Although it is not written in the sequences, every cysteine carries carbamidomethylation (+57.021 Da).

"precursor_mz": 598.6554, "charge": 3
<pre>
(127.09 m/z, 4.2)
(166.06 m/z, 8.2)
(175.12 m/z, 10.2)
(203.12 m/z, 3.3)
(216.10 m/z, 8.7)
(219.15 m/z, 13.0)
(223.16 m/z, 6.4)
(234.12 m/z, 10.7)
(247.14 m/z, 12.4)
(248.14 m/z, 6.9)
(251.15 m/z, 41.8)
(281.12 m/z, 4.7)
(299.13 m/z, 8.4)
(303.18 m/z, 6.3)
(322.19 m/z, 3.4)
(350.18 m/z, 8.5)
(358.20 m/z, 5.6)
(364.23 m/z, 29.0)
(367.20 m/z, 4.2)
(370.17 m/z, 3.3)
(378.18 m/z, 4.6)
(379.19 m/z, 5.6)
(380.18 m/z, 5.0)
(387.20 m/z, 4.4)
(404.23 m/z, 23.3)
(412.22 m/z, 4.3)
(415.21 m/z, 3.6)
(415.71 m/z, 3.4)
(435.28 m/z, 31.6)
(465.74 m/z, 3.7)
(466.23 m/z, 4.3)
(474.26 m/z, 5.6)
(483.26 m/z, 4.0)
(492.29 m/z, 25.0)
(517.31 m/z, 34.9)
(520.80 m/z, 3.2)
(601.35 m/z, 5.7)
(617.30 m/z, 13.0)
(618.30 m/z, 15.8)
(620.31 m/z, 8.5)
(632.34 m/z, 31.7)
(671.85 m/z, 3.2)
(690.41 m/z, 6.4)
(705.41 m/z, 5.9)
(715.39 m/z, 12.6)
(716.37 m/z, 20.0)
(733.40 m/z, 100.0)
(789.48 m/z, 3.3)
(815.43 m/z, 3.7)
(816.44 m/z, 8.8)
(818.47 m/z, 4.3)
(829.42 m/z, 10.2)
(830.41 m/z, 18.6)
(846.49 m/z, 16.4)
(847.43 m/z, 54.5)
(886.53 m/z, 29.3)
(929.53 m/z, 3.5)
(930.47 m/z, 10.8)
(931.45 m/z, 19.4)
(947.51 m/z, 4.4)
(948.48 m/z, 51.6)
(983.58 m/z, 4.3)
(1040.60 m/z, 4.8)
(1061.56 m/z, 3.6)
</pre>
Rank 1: IHIAPSNITNTDITQR
Confidence in the match: 99%
Mods: none
Formula: C76H128N24O26
Precursor error: +0.7 ppm
Backbone bonds with an ion: 12 of 15
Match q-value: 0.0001
Protein match: DEAD-box ATP-dependent RNA helicase RhpA (rhpA, O25029)
Species: Helicobacter pylori
Labelled peaks: 175.12: y1 | 216.10: internal-TN | 223.16: a2 | 251.15: b2 | 281.12: internal-PSN-H2O | 299.13: internal-PSN | 303.18: y2 | 322.19: internal-HIA | 358.20: b7-H2O^2+ | 364.23: b3 | 367.20: b7^2+ | 370.17: internal-APSN | 387.20: y3-NH3 | 404.23: y3 | 412.22: internal-PSNI | 415.21: y7-H2O^2+ | 415.71: y7-NH3^2+ | 435.28: b4 | 465.74: y8-H2O^2+ | 466.23: y8-NH3^2+ | 517.31: y4 | 601.35: b6-H2O | 632.34: y5 | 705.41: a7 | 715.39: b7-H2O | 716.37: b7-NH3 | 733.40: b7 | 829.42: y7-H2O | 830.41: y7-NH3 | 846.49: b8 | 847.43: y7 | 929.53: b9-H2O | 930.47: y8-H2O | 931.45: y8-NH3 | 948.48: y8 | 1061.56: b10

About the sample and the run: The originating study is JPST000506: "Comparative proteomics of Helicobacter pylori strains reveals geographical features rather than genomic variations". Digestion was done with trypsin.